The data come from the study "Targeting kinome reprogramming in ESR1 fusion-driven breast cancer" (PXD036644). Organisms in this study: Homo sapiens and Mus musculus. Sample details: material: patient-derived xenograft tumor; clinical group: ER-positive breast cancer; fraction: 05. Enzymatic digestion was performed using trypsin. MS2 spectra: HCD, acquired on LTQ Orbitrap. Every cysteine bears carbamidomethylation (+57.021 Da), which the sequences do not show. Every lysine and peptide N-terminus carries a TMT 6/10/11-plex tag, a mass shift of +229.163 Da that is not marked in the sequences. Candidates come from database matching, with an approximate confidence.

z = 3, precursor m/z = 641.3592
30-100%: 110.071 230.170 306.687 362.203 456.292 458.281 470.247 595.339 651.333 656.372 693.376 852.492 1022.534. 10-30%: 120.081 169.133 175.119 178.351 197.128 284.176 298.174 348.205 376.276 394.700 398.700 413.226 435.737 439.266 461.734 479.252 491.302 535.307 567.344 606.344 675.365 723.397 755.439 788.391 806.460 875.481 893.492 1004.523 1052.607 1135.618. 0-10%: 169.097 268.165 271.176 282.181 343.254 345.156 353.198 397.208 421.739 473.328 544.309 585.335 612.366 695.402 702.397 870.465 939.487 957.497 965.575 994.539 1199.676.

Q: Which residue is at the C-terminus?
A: Arginine, R.

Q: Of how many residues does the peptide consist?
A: Number of residues: 15.

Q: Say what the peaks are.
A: 175.119 [y1], 456.292 [y4], 585.335 [y5], 656.372 [y6], 755.439 [y7], 852.492 [y8], 965.575 [y9], 1052.607 [y10], 1199.676 [y11], 343.254 [b1], 458.281 [b2], 595.339 [b3], 298.174 [b3(2+)], 723.397 [b4], 362.203 [b4(2+)], 870.465 [b5], 435.737 [b5(2+)], 957.497 [b6], 479.252 [b6(2+)], 271.176 [y2-NH3], 439.266 [y4-NH3], 353.198 [b4-H2O(2+)], 939.487 [b6-H2O], 470.247 [b6-H2O(2+)], 567.344 [a3], 695.402 [a4], 169.097 [int(PA)], 169.133 [int(PV-CO)], 197.128 [int(PV)], 268.165 [int(PVA)], 282.181 [int(PAL)], 397.208 [int(PVAE)], 110.071 [immonium H], 120.081 [immonium F], 230.170 [tag ion]

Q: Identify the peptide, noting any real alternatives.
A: LDHQFSLPVAEPALR (confidence 99%)
Likely also present: GTFASLSELHCDK/3 at m/z 641.67, with 376.276 [y1], 491.302 [y2], 535.307 [b3], 606.344 [b4], 651.333 [y3], 693.376 [b5], 788.391 [y4], 806.460 [b6], 893.492 [b7], 1022.534 [b8], 1135.618 [b9]